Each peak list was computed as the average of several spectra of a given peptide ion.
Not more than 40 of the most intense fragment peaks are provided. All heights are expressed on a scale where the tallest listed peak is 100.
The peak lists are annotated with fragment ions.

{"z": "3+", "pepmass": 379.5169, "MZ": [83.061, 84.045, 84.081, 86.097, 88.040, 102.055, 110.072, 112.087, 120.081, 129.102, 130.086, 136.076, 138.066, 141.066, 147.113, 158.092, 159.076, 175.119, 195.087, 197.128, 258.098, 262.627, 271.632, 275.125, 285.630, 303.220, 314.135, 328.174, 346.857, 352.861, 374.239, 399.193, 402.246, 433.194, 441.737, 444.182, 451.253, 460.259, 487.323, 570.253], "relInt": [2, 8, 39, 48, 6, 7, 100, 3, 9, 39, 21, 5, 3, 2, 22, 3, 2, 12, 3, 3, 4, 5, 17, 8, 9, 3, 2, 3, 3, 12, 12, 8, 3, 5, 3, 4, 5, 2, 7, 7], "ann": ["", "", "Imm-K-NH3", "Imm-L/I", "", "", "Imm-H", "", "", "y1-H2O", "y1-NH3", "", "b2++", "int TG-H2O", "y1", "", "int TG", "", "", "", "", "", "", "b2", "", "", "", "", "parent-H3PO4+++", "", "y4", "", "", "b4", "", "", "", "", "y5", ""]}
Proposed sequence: HHTGH[Phospho]IGGIK - near certain
PTMs: phosphorylation on H5
Theoretical neutral mass: 1135.5288 Da
Explained intensity: 68%
Bond coverage: 5 of 9
From protein: Large ribosomal subunit protein uL13 (rplM, P0AA10)
Protein positions: 76-85
Residues the ladder does not order: T3-G4, G7-I9

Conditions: organism=Escherichia coli. The spectra were recorded with HCD fragmentation.